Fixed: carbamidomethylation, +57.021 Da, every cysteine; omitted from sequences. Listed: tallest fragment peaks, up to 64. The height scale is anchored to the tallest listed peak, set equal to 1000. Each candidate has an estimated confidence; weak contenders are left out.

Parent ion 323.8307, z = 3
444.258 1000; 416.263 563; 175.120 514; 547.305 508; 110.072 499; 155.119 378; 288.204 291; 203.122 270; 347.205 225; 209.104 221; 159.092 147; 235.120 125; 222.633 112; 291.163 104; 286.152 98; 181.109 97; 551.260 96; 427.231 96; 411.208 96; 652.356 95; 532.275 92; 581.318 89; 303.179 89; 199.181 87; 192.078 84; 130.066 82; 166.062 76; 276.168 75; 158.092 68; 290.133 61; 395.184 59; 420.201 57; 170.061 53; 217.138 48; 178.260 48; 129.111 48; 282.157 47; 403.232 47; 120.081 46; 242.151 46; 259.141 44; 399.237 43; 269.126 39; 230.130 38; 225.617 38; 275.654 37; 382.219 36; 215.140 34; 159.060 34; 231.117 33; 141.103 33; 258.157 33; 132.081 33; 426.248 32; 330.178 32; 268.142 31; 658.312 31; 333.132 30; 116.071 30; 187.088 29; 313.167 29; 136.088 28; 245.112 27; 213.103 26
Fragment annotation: 110.07 = H immonium, 158.09 = y1-NH3, 159.09 = W immonium, 175.12 = y1, 181.11 = int AH-CO, 209.10 = int AH, 222.63 = y4(2+), 235.12 = int HP, 258.16 = y2-H2O, 259.14 = y2-NH3, 276.17 = y2, 282.16 = y5-H2O(2+), 290.13 = a2, 291.16 = y5(2+), 330.18 = y3-NH3, 347.21 = y3, 395.18 = int WAH, 411.21 = y7-NH3(2+), 426.25 = y4-H2O, 427.23 = y4-NH3, 444.26 = y4, 581.32 = y5, 652.36 = y6
Potential peptides:
  MWAHPATR | 0.99
Mods: none | Molecular formula: C43H64N14O10S | Precursor mass error: +5.4 ppm | Explained intensity: 51% | Cleavages seen: 6 of 7 | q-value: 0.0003 | Organism: Rhizobium etli | Measured neutral mass: 968.470 Da

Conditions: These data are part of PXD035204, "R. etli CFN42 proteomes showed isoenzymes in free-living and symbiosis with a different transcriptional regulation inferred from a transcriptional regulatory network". Sample: Rhizobium etli CFN 42. The sample: strain: CFN42; material: bacteroids from root nodules; setting: symbiosis with Phaseolus vulgaris; time: 18 days post-inoculation. The protease here was trypsin. MS instrument: LTQ | fragmentation: HCD.